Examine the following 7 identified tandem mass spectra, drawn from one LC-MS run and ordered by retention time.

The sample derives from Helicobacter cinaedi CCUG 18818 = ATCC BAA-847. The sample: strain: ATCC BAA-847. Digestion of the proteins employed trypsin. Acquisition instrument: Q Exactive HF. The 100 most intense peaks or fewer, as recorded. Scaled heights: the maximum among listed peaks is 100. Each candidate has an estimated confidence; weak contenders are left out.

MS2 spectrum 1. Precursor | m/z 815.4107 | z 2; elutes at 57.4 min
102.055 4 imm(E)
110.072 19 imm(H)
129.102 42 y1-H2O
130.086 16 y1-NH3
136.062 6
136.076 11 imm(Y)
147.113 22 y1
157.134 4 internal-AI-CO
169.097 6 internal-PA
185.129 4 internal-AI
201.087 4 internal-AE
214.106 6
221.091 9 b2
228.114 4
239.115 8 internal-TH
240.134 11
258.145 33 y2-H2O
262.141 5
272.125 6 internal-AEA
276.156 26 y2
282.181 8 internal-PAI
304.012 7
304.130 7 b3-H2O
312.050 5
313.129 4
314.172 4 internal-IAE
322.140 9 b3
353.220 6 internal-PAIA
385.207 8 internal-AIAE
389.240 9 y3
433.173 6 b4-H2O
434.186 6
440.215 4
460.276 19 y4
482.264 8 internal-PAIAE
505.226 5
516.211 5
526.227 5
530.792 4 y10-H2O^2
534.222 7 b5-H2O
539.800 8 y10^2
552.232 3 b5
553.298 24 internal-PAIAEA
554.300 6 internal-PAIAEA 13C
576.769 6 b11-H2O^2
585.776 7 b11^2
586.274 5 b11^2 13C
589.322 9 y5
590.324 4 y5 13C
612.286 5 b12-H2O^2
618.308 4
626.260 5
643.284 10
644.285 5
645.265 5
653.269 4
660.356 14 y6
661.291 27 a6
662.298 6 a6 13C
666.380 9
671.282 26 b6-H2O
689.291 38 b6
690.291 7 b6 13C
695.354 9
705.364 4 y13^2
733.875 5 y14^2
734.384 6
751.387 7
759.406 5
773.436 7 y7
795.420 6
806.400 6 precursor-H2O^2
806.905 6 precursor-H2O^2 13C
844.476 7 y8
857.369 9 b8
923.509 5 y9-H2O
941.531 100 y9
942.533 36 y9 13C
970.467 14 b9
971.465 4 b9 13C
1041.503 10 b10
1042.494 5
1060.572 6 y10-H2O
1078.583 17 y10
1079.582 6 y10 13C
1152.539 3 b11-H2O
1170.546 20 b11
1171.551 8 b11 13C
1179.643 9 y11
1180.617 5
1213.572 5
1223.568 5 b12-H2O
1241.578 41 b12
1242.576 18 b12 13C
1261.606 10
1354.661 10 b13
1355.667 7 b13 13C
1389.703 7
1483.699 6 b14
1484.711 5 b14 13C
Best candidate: YGTETHPAIAEAIEK
Estimated probability: 0.99
PTMs: none; Elemental formula: C72H112N18O25; Error: +1.4 ppm; Backbone bonds with an ion: 14 of 14; Neutral mass: 1628.807 Da
Further peaks fit a co-eluting peptide: IKKGDMVQIIAGDDK/2 at m/z 815.95, with y2 at 262.141 | y4 at 434.186 | y5 at 505.226 | y6 at 618.308 | y12 at 1261.606 | y13 at 1389.703

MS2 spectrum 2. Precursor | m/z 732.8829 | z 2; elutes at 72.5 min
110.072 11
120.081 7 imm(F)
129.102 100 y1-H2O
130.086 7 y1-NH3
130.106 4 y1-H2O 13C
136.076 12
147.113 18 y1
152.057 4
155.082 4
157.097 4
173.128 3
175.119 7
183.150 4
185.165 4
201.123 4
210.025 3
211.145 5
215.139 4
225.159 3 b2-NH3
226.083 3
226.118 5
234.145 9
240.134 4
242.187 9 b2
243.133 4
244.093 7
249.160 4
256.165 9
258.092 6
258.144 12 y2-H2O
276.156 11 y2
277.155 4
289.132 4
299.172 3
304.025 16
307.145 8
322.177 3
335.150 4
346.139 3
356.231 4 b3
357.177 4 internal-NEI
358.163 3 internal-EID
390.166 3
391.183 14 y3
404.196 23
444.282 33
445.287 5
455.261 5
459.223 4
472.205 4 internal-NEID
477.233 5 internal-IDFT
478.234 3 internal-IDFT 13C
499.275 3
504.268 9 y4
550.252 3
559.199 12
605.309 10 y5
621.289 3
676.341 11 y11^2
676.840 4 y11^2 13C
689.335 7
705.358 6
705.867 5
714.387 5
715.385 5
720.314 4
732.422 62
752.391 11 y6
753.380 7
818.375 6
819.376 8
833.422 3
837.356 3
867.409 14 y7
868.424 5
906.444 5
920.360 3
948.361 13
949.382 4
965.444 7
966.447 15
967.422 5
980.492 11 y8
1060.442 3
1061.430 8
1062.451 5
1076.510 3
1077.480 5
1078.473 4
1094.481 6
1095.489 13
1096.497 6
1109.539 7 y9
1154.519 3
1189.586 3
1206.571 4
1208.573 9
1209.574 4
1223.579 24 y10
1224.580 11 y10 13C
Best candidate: LKNEIDFTIDEK
Estimated probability: 0.99
PTMs: none; Elemental formula: C65H105N15O23; Error: +0.3 ppm; Backbone bonds with an ion: 11 of 11; Neutral mass: 1463.751 Da

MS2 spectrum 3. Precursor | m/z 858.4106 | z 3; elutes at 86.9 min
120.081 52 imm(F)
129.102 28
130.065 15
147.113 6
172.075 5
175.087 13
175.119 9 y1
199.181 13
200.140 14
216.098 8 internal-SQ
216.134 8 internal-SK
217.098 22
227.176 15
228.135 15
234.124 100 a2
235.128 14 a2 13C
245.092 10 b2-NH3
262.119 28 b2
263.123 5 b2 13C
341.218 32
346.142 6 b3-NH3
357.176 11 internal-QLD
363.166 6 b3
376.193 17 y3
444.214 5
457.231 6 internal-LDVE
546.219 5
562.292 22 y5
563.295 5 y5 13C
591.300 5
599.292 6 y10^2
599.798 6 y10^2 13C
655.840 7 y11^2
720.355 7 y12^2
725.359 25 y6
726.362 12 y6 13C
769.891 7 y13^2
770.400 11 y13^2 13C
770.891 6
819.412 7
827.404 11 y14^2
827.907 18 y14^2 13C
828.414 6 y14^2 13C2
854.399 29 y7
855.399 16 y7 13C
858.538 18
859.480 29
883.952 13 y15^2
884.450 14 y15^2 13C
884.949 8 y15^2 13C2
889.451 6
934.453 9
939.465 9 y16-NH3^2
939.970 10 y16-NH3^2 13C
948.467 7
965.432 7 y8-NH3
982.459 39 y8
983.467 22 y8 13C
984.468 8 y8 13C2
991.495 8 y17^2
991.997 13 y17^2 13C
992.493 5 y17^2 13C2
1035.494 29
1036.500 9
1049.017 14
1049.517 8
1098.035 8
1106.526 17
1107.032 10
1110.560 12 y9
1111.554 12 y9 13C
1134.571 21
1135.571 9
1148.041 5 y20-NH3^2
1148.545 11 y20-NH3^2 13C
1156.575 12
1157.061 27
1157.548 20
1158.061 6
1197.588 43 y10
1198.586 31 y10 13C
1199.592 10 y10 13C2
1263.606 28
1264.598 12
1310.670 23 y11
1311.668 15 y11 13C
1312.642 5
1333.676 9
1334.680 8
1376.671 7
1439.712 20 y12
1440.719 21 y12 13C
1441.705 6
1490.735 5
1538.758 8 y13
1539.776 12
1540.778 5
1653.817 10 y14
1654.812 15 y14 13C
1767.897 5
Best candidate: NFTDNSQLDVEISKQEYSVSNR
Estimated probability: 0.99
PTMs: none; Elemental formula: C108H169N31O42; Error: +2.3 ppm; Backbone bonds with an ion: 16 of 21; Neutral mass: 2572.210 Da

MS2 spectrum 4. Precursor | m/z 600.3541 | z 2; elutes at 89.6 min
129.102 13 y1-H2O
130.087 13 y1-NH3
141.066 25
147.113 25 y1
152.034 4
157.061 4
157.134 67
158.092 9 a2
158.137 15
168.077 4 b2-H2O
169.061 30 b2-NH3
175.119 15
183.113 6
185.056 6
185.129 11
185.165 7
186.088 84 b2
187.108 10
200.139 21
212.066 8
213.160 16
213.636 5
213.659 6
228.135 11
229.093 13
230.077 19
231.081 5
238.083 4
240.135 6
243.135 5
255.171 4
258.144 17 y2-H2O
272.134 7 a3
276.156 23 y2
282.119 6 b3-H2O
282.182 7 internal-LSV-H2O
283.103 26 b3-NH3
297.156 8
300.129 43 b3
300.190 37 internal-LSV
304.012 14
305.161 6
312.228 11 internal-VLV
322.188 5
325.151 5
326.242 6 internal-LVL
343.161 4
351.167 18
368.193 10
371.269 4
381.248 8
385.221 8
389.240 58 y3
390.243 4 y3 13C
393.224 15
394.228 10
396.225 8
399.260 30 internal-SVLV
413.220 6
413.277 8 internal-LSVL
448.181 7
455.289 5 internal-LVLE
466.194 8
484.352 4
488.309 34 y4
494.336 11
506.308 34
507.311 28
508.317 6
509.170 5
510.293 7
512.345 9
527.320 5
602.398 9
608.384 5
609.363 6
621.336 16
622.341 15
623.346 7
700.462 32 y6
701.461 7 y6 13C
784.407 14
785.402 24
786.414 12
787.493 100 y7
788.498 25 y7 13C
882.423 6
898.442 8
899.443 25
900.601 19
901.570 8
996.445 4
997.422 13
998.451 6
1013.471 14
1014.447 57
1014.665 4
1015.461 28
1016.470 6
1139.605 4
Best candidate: ANNLSVLVLEK
Estimated probability: 0.99
PTMs: none; Elemental formula: C53H94N14O17; Error: +1.3 ppm; Backbone bonds with an ion: 8 of 10; Neutral mass: 1198.694 Da

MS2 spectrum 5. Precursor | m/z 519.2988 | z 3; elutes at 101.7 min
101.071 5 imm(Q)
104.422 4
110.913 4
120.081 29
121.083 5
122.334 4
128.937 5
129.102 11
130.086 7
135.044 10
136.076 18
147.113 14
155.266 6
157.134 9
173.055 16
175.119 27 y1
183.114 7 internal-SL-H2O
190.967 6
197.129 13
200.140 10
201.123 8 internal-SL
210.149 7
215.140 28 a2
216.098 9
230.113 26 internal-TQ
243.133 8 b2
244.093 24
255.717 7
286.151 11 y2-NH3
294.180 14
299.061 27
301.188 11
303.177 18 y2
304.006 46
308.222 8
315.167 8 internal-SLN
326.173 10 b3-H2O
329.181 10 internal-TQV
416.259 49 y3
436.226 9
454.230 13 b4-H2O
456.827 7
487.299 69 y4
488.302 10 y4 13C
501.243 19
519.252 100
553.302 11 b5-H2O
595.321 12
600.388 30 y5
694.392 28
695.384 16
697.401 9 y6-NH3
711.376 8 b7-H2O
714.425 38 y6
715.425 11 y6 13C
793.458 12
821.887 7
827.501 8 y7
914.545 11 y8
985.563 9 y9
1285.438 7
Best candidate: EITQVASLNLALQR
Estimated probability: 0.99
PTMs: none; Elemental formula: C67H118N20O22; Error: +1.0 ppm; Backbone bonds with an ion: 10 of 13; Neutral mass: 1554.875 Da

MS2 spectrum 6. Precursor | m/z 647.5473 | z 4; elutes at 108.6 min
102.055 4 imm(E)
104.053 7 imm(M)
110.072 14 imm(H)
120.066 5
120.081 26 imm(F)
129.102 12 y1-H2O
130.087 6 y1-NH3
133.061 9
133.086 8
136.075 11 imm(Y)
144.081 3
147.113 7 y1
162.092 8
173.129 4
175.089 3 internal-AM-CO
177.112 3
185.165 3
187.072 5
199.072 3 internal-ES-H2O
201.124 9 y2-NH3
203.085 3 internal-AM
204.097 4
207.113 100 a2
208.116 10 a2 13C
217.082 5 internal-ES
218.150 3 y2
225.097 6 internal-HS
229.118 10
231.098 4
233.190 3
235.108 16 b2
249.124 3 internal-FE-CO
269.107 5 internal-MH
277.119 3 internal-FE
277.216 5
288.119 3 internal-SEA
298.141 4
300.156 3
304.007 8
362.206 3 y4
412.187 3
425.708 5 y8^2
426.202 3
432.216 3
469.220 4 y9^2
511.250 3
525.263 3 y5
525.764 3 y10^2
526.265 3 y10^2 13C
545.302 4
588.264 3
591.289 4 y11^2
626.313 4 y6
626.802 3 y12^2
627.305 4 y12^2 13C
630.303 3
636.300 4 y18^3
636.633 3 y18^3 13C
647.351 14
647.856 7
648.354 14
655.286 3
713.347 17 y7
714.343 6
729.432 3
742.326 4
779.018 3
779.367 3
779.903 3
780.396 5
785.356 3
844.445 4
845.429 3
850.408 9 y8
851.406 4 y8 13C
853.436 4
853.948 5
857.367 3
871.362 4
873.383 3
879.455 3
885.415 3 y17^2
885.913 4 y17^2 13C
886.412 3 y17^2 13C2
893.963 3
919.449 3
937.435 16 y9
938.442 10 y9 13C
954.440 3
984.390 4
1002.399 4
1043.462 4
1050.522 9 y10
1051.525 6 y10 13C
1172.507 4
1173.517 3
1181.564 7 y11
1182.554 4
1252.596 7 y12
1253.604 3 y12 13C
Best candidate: SFESVMHSEAMVAMLSHSTYGSAK
Estimated probability: 0.99
PTMs: none; Elemental formula: C110H171N29O37S3; Error: +1.9 ppm; Backbone bonds with an ion: 14 of 23; Neutral mass: 2586.160 Da

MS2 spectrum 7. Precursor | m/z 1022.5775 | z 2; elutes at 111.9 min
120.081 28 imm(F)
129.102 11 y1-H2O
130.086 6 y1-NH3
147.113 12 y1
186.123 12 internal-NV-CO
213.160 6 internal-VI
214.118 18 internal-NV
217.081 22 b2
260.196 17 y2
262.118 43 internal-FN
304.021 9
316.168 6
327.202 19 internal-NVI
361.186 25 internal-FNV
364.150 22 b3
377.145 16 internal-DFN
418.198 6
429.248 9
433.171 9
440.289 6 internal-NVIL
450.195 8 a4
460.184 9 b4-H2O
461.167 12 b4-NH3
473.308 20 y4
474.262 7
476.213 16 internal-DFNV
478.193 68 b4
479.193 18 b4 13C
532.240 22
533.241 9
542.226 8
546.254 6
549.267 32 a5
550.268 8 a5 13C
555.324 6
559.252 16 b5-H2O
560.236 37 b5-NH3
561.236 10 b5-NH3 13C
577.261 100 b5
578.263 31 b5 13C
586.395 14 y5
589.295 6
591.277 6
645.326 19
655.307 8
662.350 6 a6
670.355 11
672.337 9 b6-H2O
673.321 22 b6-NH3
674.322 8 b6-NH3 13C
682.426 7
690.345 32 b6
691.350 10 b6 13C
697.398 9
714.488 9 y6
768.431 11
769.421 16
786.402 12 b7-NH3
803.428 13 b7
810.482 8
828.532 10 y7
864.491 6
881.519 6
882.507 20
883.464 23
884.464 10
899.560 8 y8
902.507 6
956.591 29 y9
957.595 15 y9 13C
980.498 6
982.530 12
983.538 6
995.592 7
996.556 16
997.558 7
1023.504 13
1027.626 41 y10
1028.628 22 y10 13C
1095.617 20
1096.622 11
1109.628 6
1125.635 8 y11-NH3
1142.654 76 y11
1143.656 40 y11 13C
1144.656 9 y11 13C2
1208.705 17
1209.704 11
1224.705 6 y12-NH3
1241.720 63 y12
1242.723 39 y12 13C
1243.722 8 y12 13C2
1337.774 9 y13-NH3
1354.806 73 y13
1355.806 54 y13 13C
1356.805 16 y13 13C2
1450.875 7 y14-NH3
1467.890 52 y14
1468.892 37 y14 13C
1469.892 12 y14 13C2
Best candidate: TDFNVILVDAGANKINVIK
Estimated probability: 0.99
PTMs: none; Elemental formula: C92H154N24O28; Error: +2.0 ppm; Backbone bonds with an ion: 16 of 18; Neutral mass: 2043.140 Da